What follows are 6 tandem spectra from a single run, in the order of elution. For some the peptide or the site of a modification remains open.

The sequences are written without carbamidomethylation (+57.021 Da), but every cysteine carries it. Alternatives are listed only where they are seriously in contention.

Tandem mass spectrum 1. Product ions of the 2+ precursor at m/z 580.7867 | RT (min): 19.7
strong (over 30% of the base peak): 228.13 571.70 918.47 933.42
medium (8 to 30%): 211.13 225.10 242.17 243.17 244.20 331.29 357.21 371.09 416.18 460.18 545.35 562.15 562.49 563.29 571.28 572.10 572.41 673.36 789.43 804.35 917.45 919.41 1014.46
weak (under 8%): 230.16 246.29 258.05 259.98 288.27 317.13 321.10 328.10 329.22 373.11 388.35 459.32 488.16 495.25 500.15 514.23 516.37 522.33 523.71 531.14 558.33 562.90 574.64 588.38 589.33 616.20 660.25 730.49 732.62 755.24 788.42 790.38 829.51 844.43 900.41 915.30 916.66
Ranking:
1) GLAEDSEAQIK, 0.75
Annotation: parent-H2O^2+ at 571.70, y5-NH3 at 571.28, b3 at 242.17, y8^2+ at 460.18, b10 at 1014.46, b4 at 371.09, y4 at 459.32, y3 at 388.35, b8-H2O at 755.24, y5 at 588.38

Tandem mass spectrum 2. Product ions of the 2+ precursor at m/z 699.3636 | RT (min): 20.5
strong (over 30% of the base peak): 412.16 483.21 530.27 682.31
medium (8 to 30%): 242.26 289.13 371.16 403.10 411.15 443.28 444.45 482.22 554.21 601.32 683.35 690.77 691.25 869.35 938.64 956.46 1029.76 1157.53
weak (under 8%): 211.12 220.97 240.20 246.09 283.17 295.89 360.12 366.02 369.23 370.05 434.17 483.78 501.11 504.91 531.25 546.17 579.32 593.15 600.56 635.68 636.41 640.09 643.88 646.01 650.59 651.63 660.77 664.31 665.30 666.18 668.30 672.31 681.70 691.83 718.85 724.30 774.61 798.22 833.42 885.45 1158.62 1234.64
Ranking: unassigned

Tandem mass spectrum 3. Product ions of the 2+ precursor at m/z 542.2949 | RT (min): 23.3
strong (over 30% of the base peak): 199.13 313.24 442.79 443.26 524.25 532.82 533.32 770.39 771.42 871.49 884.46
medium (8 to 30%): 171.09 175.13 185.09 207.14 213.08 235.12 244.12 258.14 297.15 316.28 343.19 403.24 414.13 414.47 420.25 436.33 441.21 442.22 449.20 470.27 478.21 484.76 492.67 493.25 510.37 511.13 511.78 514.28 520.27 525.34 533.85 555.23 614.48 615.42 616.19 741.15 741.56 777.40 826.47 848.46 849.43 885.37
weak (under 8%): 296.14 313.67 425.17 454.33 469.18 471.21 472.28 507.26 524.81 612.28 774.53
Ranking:
1) TRPSLGEAPR, 0.55
Annotation: parent-H2O^2+ at 532.82, y8 at 826.47, y3 at 343.19, y1 at 175.13, b5 at 555.23, b7 at 741.56, b2 at 258.14, b4 at 442.22, b6 at 612.28, b4-NH3 at 425.17, y4-H2O at 454.33

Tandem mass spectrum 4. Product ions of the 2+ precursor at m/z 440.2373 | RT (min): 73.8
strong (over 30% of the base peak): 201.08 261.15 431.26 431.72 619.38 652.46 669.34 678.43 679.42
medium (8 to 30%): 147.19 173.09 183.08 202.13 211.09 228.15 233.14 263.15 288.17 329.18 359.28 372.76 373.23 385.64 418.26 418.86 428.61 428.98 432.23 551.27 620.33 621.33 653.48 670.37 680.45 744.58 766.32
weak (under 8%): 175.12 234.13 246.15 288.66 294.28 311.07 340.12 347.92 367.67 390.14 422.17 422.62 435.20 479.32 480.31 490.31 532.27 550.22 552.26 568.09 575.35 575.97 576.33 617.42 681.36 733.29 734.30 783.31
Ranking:
1) LNTAWFK, 0.90
Bonds covered: 6 of 6
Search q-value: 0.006
Protein: Uncharacterized protein (AB1Y20_010167, A0AB34K4A1)
Location: 845-851
Annotation: parent-H2O^2+ at 431.26, y5 at 652.46, b2 at 228.15, y5 isotope at 653.48, b2-NH3 at 211.09, y1 at 147.19, y4 at 551.27, y6 at 766.32, b3 at 329.18, y2 at 294.28, y3 at 480.31, b6 at 733.29

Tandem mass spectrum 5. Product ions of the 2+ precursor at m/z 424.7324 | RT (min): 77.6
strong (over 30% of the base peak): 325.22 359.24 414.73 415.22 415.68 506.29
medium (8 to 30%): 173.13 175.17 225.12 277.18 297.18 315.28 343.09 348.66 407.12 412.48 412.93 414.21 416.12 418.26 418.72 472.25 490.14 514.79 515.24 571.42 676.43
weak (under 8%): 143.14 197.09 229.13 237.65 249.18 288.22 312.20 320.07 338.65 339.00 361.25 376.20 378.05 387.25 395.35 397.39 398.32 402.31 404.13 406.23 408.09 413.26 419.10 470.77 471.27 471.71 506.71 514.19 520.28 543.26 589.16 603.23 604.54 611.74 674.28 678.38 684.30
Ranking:
1) GDGLFALR, 0.75
Annotation: y4 at 506.29, parent-H2O^2+ at 415.68, b4-H2O at 325.22, y3 at 359.24, b4 at 343.09, b5 at 490.14, b5-H2O at 472.25, y1 at 175.17, y6 at 676.43, b2 at 173.13, b7 at 674.28, y2 at 288.22, b6-H2O at 543.26

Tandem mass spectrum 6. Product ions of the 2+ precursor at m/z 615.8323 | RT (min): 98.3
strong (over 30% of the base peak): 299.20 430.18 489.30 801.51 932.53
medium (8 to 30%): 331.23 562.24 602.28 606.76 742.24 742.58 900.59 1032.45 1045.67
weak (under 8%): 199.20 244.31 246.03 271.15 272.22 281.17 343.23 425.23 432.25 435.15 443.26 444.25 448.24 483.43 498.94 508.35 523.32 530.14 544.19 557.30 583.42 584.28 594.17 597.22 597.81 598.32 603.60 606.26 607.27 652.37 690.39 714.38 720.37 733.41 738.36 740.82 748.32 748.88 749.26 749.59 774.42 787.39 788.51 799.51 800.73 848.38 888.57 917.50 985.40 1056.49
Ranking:
1) NALMPFLTAPR, 0.95
Bonds covered: 8 of 10
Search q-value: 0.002
Protein: FHA domain-containing protein (AB1Y20_004157, A0AB34J5X4)
Location: 332-342
Annotation: y7 at 801.51, b3 at 299.20, b4 at 430.18, y8 at 932.53, parent-H2O^2+ at 606.76, y9 at 1045.67, y3 at 343.23, y2 at 272.22, a3 at 271.15, y4 at 444.25, b8 at 888.57, b7 at 787.39, b3-H2O at 281.17, y5 at 557.30, y9^2+ at 523.32, b10 at 1056.49

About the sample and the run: In terms of species, the sample is from Prymnesium parvum. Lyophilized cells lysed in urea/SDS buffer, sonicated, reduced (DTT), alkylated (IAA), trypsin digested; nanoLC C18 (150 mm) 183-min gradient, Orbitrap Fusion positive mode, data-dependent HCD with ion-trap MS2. Sample details: strain: 12B1; material: lyophilized cell pellet; extract: tryptic peptides (urea/SDS lysate). Proteins were digested with trypsin. Recorded with CID fragmentation (instrument: Orbitrap Fusion). MS2 resolution: low (0.5 m/z tolerance).